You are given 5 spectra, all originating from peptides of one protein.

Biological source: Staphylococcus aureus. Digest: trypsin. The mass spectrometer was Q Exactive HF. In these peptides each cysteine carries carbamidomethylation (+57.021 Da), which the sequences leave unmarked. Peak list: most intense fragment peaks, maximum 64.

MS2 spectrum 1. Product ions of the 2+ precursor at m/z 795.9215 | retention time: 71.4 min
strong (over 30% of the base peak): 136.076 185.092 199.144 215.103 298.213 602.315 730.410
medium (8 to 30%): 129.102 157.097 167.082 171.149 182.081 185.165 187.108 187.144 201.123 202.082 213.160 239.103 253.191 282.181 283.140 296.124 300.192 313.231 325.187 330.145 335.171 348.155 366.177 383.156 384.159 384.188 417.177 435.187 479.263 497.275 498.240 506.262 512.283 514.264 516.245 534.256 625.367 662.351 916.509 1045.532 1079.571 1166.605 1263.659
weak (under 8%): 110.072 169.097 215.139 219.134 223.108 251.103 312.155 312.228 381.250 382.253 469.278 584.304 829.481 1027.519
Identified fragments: 219.134 y2 +IS | 602.315 y6 | 730.410 y7 +K | 829.481 y8 +V | 916.509 y9 +S | 1079.571 y10 +Y | 1166.605 y11 +S | 1263.659 y12 +P | 215.103 b2 +VD | 201.123 y2-H2O | 584.304 y6-H2O | 187.108 a2 | 300.192 a3 | 283.140 int. PGQ | 330.145 int. PSY-H2O | 348.155 int. PSY | 384.188 int. PGQT | 435.187 int. PSYS | 497.275 int. PGQTI | 534.256 int. PSYSV | 662.351 int. PSYSVK | 136.076 imm Y
Top candidate: VDIPSYSVKPGQTIS
ID confidence: 0.99
Next best: nothing close

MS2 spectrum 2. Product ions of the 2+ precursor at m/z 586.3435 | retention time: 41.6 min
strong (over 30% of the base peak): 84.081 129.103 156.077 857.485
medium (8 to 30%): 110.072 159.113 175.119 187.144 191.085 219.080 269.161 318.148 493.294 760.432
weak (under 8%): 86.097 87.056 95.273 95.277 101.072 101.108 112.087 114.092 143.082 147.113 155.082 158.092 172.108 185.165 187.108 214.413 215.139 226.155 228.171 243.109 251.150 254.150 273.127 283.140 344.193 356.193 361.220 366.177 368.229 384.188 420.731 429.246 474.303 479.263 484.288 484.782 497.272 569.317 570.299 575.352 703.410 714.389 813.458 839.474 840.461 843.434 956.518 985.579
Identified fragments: 175.119 y1 +R | 361.220 y3 +SV | 474.303 y4 +I | 575.352 y5 +T | 703.410 y6 +Q | 760.432 y7 +G | 857.485 y8 +P | 429.246 y8 2+ | 985.579 y9 +K | 493.294 y9 2+ | 187.108 b2 +SV | 158.092 y1-NH3 | 344.193 y3-NH3 | 839.474 y8-H2O | 840.461 y8-NH3 | 420.731 y8-NH3 2+ | 484.288 y9-H2O 2+ | 484.782 y9-NH3 2+ | 159.113 a2 | 283.140 int. PGQ | 384.188 int. PGQT | 497.272 int. PGQTI | 84.081 imm K-NH3 | 86.097 imm L/I | 101.072 imm Q | 101.108 imm K | 112.087 imm R-NH3
Top candidate: SVKPGQTISVR
ID confidence: 0.99
Next best: nothing close

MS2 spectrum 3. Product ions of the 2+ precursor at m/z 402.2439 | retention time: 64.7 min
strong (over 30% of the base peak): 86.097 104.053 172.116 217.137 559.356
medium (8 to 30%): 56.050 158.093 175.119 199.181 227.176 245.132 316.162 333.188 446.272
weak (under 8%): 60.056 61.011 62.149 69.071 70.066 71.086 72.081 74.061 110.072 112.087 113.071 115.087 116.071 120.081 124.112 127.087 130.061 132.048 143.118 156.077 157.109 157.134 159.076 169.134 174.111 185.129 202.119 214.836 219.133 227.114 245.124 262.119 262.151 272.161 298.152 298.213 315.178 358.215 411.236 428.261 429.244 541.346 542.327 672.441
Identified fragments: 175.119 y1 +R | 262.151 y2 +S | 333.188 y3 +A | 446.272 y4 +L | 559.356 y5 +L | 672.441 y6 +I | 245.132 b2 +MI | 358.215 b3 +L | 157.109 y1-H2O | 158.093 y1-NH3 | 245.124 y2-NH3 | 315.178 y3-H2O | 316.162 y3-NH3 | 428.261 y4-H2O | 429.244 y4-NH3 | 541.346 y5-H2O | 217.137 a2 | 157.134 int. LA-CO | 159.076 int. AS | 185.129 int. LA | 199.181 int. IL-CO | 227.176 int. IL | 272.161 int. LAS | 298.213 int. LLA | 86.097 imm L/I | 104.053 imm M | 112.087 imm R-NH3
Top candidate: MILLASR
ID confidence: 0.99
Next best: nothing close

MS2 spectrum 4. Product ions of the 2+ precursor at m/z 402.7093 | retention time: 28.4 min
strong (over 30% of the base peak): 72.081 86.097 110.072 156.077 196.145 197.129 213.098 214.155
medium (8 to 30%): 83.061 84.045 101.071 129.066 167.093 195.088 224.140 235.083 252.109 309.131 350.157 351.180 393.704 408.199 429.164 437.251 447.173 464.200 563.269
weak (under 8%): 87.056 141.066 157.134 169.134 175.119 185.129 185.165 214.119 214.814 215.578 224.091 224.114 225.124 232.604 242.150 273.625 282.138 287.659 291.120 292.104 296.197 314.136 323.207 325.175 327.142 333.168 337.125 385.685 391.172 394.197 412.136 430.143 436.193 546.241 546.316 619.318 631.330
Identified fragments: 156.077 y1 +H | 213.098 y2 +G | 350.157 y3 +H | 464.200 y4 +N | 232.604 y4 2+ | 563.269 y5 +V | 282.138 y5 2+ | 242.150 b2 +QL | 325.175 b6 2+ | 195.088 y2-H2O | 447.173 y4-NH3 | 224.091 y4-NH3 2+ | 546.241 y5-NH3 | 273.625 y5-NH3 2+ | 224.140 b2-H2O | 225.124 b2-NH3 | 323.207 b3-H2O | 437.251 b4-H2O | 287.659 b5-H2O 2+ | 631.330 b6-H2O | 101.071 a1 | 214.155 a2 | 393.704 p-H2O 2+ | 394.197 p-NH3 2+ | 214.119 int. VN | 224.114 int. NH-CO | 252.109 int. NH | 309.131 int. NHG | 351.180 int. VNH | 408.199 int. VNHG | 72.081 imm V | 84.045 imm Q-NH3 | 86.097 imm L/I | 87.056 imm N | 110.072 imm H
Top candidate: QLVNHGH
ID confidence: 0.98
Next best: nothing close

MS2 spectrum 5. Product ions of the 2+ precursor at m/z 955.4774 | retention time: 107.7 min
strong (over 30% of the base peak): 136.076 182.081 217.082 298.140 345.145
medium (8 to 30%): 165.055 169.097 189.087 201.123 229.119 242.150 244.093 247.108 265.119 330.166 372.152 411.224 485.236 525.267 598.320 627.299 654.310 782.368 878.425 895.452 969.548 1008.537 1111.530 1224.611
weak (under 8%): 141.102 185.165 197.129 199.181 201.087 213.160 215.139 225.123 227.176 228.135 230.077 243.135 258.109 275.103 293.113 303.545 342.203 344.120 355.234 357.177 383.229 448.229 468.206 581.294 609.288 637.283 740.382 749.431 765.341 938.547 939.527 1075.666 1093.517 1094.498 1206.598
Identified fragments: 182.081 y1 +Y | 345.145 y2 +Y | 217.082 b2 +SE | 330.166 b3 +L | 627.299 b6 +PAE | 740.382 b7 +I | 1111.530 b10 +NEQ | 1224.611 b11 +L | 609.288 b6-H2O | 1093.517 b10-H2O | 1094.498 b10-NH3 | 1206.598 b11-H2O | 189.087 a2 | 298.140 int. PAE | 342.203 int. IVE | 355.234 int. QLI | 357.177 int. EIN | 372.152 int. NEQ | 411.224 int. ELPA | 485.236 int. INEQ | 525.267 int. PAEIN | 654.310 int. PAEINE | 136.076 imm Y
Top candidate: SELPAEINEQLIVEYY
ID confidence: 0.99
Next best: nothing close

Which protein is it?
Small ribosomal subunit protein uS4 (rpsD, P66562).

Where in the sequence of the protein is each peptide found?
MILLASR (87-93), QLVNHGH (112-118), VDIPSYSVKPGQTIS (126-140), SVKPGQTISVR (132-142), SELPAEINEQLIVEYY (183-198).

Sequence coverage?
They cover 47 of 200 residues (24%).